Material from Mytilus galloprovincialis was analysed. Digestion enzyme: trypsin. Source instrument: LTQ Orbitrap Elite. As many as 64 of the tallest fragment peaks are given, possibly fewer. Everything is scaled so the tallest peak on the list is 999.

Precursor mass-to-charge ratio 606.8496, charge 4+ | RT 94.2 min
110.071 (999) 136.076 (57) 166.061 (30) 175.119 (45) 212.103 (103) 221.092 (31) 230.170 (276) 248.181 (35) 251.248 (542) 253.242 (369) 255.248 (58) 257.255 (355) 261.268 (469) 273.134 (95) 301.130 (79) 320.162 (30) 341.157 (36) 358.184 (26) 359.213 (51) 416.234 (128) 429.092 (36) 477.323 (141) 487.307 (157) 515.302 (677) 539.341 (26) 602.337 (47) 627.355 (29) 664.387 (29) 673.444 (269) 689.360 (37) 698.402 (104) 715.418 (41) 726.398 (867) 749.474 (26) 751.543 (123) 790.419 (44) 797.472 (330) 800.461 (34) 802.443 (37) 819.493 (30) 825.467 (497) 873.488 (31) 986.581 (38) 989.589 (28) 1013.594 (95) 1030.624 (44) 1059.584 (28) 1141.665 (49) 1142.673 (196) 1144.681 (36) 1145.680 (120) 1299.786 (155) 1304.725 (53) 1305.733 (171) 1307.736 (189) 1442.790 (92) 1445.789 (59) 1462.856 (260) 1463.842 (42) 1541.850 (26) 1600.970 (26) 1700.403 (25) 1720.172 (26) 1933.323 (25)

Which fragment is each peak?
{"477.32": "y2 +TK[+229.1629]", "673.44": "y4 +PV", "487.31": "y7²⁺ +SGR", "1030.62": "y8 +G", "1299.79": "y11 +GVI", "1462.86": "y12 +Y", "800.46": "y13²⁺ +H", "359.21": "b1 +[+229.1629]-E", "416.23": "b2 +G", "515.30": "b3 +V", "726.40": "b5 +PN", "825.47": "b6 +V", "1013.59": "y8-NH3", "698.40": "a5", "797.47": "a6", "212.10": "internal PN", "221.09": "internal YG", "273.13": "internal HY-CO", "301.13": "internal HY", "320.16": "internal YGV", "358.18": "internal GSGR", "110.07": "imm. H", "136.08": "imm. Y", "230.17": "tag ion"}

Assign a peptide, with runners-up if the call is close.
[+229.1629]-EGVPNVHYGVIGSGRPVTK[+229.1629] [near certain]

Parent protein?
Winged helix-turn-helix domain-containing protein (MGAL_10B088903, A0A8B6G020), residues 358 to 376.